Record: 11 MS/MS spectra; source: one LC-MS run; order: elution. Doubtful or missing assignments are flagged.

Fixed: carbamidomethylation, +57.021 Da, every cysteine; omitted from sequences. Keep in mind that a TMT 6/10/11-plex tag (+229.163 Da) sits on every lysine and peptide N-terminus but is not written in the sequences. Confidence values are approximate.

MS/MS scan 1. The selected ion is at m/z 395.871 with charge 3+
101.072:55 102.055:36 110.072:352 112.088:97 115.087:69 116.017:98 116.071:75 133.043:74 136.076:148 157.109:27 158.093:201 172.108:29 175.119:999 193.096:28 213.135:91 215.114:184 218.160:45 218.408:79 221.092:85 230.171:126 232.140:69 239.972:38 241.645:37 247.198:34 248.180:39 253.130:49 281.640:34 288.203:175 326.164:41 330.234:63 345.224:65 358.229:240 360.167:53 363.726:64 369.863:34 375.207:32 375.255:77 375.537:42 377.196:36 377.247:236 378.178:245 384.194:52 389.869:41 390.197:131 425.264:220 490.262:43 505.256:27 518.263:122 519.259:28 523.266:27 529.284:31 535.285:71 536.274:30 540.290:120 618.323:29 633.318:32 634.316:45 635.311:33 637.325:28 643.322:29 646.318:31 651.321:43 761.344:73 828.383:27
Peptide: QCQDHLR
Chance of being right: 90%
Monoisotopic mass: 1184.5923 Da | Taxon: Rattus norvegicus | Neutral mass: 1184.591 Da
Peaks accounted for:
175.119 y1+
288.203 y2+
425.264 y3+
213.135 y3++
540.290 y4+
828.383 y6+
358.229 b1+
518.263 b2+
646.318 b3+
761.344 b4+
157.109 y1-H2O+
158.093 y1-NH3+
523.266 y4-NH3+
651.321 y5-NH3+
326.164 y5-NH3++
330.234 a1+
490.262 a2+
618.323 a3+
389.869 precursor-H2O+++
390.197 precursor-NH3+++
101.072 immonium Q
110.072 immonium H
112.088 immonium R-NH3
133.043 immonium C(cam)
230.171 cleaved tag

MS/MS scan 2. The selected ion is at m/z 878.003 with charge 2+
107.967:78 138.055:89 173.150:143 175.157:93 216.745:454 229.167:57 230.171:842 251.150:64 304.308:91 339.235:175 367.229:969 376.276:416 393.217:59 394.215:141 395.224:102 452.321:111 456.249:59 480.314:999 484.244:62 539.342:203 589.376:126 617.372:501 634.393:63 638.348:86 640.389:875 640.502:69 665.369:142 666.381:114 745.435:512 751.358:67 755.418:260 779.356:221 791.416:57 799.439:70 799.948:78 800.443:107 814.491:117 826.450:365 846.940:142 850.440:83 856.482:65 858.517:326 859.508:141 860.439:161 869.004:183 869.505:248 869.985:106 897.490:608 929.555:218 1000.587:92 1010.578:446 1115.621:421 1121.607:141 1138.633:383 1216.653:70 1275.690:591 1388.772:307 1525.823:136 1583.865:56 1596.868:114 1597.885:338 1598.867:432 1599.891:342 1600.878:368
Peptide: none found
Neutral mass: 1753.991 Da

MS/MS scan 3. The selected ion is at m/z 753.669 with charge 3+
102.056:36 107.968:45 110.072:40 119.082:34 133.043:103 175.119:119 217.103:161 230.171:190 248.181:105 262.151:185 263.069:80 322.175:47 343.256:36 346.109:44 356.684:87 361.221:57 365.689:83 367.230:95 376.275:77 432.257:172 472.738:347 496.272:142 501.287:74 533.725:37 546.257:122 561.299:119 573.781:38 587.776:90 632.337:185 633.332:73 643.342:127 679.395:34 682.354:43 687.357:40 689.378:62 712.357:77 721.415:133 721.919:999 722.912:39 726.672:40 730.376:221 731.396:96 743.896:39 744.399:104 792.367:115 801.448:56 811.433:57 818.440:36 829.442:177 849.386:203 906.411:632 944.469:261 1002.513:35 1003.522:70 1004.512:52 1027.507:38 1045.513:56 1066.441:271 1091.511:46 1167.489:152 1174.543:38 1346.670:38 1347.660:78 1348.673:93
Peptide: no confident match
Neutral mass: 2257.985 Da

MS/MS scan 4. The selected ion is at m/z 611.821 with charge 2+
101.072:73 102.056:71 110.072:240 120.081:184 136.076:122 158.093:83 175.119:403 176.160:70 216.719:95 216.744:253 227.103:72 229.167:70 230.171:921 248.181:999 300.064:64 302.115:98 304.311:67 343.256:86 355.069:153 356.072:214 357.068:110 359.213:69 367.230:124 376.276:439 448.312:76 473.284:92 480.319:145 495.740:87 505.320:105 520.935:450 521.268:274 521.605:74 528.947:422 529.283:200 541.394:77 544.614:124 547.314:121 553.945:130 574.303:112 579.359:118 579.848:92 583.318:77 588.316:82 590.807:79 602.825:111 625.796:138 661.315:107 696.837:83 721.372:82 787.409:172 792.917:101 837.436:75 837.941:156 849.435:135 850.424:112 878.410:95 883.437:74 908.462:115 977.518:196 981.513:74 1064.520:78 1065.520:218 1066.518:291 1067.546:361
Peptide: METASELGR
Chance of being right: 40%
Competing matches: another sequence or form (60%)
Neutral mass: 1221.627 Da
Peaks accounted for:
175.119 y1+
878.410 b6+
158.093 y1-NH3+
602.825 precursor-H2O++
102.056 immonium E
230.171 cleaved tag

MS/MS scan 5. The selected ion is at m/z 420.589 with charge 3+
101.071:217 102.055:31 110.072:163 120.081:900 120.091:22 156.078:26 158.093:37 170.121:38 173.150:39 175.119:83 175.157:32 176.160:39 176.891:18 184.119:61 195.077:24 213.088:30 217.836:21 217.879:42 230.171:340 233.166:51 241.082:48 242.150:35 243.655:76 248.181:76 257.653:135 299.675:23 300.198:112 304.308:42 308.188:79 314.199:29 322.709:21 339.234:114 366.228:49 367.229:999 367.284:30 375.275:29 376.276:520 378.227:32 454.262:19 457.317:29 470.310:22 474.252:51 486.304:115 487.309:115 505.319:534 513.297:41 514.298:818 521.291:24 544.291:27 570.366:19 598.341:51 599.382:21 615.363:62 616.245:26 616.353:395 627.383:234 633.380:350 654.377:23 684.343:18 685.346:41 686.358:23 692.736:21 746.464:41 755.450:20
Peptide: no confident match
Neutral mass: 1258.745 Da

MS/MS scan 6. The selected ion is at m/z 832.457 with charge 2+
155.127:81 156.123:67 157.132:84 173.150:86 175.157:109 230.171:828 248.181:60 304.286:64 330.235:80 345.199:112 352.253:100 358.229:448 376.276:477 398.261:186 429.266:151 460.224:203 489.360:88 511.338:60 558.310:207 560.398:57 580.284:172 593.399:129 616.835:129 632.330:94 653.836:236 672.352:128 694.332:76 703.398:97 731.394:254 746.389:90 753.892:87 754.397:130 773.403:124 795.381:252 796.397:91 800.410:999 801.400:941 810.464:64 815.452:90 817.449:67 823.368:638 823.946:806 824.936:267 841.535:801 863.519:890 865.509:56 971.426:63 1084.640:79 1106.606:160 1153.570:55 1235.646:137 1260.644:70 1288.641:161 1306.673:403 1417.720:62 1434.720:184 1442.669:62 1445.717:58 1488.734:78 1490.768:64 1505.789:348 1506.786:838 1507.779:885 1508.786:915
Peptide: QAETDWLNTK
Chance of being right: 30%
Competing matches: another sequence or form (70%)
Neutral mass: 1662.899 Da
Peaks accounted for:
376.276 y1+
1106.606 y7+
1235.646 y8+
1306.673 y9+
358.229 b1+
429.266 b2+
558.310 b3+
1288.641 b9+
330.235 a1+
1260.644 a9+
823.946 precursor-NH3++
230.171 cleaved tag

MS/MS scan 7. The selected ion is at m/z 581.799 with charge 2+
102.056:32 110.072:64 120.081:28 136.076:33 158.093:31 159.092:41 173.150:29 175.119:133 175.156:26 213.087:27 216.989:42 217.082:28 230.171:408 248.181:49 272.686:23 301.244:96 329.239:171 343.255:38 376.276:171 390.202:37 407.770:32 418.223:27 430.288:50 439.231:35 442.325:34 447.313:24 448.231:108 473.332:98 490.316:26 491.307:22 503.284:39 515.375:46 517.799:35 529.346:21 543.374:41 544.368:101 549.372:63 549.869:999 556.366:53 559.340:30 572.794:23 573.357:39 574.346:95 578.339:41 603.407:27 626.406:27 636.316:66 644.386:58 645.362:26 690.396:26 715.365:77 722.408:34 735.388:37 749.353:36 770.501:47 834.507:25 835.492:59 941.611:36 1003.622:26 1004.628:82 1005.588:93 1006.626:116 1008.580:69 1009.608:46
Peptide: no peptide assigned
Neutral mass: 1161.583 Da

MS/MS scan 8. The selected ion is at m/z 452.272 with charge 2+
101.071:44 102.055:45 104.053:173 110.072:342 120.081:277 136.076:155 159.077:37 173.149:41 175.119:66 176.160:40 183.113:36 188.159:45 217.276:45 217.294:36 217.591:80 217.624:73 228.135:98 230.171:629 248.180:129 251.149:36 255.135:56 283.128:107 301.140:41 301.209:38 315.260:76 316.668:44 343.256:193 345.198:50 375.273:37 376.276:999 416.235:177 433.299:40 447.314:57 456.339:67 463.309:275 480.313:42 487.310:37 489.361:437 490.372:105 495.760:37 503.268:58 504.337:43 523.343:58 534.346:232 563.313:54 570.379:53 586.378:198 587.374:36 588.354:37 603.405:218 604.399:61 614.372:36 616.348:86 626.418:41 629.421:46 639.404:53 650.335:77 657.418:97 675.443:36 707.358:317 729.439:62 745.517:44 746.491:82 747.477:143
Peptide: unassigned
Neutral mass: 902.529 Da

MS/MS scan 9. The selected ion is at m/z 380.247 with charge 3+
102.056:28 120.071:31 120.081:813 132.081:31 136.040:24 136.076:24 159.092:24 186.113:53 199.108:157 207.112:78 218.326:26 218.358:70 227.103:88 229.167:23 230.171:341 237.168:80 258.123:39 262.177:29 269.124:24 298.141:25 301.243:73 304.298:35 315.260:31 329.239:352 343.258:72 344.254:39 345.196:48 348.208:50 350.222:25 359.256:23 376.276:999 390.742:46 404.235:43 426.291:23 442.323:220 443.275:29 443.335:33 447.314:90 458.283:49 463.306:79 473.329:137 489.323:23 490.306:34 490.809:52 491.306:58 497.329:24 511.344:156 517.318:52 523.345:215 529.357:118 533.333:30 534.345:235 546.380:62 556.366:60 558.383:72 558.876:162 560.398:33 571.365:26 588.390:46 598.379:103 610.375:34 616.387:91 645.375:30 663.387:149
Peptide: not identified
Neutral mass: 1137.719 Da

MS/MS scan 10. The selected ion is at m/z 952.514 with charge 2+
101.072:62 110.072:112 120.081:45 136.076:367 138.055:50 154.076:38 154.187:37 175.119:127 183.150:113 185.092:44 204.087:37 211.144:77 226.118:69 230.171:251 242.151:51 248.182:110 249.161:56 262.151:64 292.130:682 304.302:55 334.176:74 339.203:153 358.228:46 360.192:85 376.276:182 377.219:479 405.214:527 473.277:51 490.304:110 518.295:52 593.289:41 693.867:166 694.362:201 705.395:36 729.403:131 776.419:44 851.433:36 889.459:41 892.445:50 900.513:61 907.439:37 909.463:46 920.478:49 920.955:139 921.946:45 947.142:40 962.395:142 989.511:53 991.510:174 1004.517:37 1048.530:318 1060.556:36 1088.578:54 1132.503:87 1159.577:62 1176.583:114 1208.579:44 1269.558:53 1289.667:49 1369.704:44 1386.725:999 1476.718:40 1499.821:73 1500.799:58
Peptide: unassigned
Neutral mass: 1903.013 Da

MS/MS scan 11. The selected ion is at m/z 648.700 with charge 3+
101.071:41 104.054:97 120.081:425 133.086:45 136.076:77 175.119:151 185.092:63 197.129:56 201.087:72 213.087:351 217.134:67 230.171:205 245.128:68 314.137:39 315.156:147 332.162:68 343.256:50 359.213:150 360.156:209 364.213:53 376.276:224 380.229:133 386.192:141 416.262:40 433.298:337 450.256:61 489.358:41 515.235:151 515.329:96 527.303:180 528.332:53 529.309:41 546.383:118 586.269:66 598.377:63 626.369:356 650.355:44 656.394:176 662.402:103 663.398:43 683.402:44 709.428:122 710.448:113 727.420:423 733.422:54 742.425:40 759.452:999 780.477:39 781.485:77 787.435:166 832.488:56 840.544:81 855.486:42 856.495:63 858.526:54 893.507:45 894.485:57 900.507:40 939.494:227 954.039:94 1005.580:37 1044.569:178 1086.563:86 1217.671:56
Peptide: EPAVTPDFVPFVQLR
Chance of being right: 90%
Monoisotopic mass: 1943.0719 Da | Neutral mass: 1943.078 Da
Peaks accounted for:
175.119 y1+
416.262 y3+
515.329 y4+
662.402 y5+
759.452 y6+
380.229 y6++
858.526 y7+
1005.580 y8+
1217.671 y10+
359.213 b1+
527.303 b3+
626.369 b4+
727.420 b5+
939.494 b7+
1086.563 b8+
742.425 y6-NH3+
598.377 a4+
185.092 int(PD-CO)
197.129 int(VP)
213.087 int(PD)
217.134 int(PF-CO)
245.128 int(PF)
314.137 int(TPD)
360.156 int(PDF)
101.071 immonium Q
120.081 immonium F
230.171 cleaved tag

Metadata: The sample was prepared from Rattus norvegicus. Conditions of this sample: material: adenohypophysis; multiplexed conditions: negative control and GnRH (gonadorelin) treated. Proteins were proteolysed with trypsin. Precursors were fragmented using HCD; instrument: Q Exactive HF.